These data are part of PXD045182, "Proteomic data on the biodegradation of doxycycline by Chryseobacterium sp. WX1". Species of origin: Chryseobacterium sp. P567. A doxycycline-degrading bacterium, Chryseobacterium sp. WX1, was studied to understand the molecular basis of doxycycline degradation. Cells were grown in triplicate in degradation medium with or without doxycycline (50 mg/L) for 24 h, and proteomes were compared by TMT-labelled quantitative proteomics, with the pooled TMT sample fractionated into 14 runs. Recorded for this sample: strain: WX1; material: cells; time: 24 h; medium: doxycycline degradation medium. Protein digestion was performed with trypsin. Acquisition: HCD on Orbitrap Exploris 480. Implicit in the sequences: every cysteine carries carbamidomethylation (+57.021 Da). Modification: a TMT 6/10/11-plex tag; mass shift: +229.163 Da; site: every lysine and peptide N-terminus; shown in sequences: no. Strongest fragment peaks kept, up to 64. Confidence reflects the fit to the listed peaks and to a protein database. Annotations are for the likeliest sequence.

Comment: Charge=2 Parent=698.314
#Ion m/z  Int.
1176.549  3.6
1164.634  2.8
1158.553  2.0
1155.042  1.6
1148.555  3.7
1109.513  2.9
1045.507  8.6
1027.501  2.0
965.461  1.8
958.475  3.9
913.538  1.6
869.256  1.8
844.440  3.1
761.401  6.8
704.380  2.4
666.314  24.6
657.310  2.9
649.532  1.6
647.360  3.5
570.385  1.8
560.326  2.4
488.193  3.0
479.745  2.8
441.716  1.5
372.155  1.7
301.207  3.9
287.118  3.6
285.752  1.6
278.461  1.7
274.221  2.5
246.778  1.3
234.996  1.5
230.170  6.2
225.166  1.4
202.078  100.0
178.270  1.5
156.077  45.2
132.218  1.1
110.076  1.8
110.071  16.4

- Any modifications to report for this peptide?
  Yes, this peptide has oxidation on M8.

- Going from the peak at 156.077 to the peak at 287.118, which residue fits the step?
  Gap of 131.041 observed, consistent with residue mass 131.040 for methionine (M).

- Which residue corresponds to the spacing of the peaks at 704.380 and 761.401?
  With a residue mass of 57.021, glycine (G) matches the gap of 57.021.

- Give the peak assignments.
  y1+ 156.077; precursor-CH4SO++ 666.314; imm(H) 110.071; b11-CH4SO+ 1045.507; b7+ 761.401; whole tag 230.170; b1+ 301.207; b12-CH4SO+ 1176.549; y2+ 287.118; b5+ 647.360; b8-CH4SO+ 844.440; y5+ 488.193; b11+ 1109.513; b4+ 560.326; b6+ 704.380; b9+ 965.461

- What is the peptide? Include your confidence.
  {"ATGTSGGM[+15.9949]GGSMH": "high, 99%"}